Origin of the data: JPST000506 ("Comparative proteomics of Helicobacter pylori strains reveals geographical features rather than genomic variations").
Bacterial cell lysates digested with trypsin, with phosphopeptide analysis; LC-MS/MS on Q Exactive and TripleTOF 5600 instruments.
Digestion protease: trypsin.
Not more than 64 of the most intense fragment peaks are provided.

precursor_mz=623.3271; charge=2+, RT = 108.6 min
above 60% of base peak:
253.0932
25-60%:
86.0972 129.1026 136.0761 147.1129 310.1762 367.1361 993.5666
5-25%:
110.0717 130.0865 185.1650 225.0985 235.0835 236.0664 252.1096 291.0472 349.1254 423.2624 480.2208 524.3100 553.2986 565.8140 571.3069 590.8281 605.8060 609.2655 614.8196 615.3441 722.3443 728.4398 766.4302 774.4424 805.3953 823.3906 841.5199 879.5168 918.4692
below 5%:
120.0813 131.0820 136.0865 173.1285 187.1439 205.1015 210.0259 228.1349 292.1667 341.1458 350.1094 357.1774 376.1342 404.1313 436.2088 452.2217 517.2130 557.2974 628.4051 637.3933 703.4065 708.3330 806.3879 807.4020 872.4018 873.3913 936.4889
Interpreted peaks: 86.0972 L/I immonium, 110.0717 H immonium, 129.1026 y1-H2O, 130.0865 y1-NH3, 136.0761 Y immonium, 147.1129 y1, 225.0985 a2, 228.1349 int NI, 235.0835 b2-H2O, 252.1096 int HN, 253.0932 b2, 292.1667 y2-H2O, 310.1762 y2, 349.1254 b3-H2O, 350.1094 b3-NH3, 357.1774 int NIE, 367.1361 b3, 423.2624 y3, 480.2208 b4, 524.3100 y4, 557.2974 y9-NH3^2, 565.8140 y9^2, 609.2655 b5, 614.8196 p-NH3^2, 637.3933 y5, 722.3443 b6, 766.4302 y6, 805.3953 b7-H2O, 823.3906 b7, 879.5168 y7, 918.4692 b8-H2O, 936.4889 b8, 993.5666 y8
Match: DHNIEITLYK
Reliability: confident, 99%
Modified residues: none; Elemental formula: C56H88N14O18; Bond coverage: 9 of 9; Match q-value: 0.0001; Order not shown by the fragments: none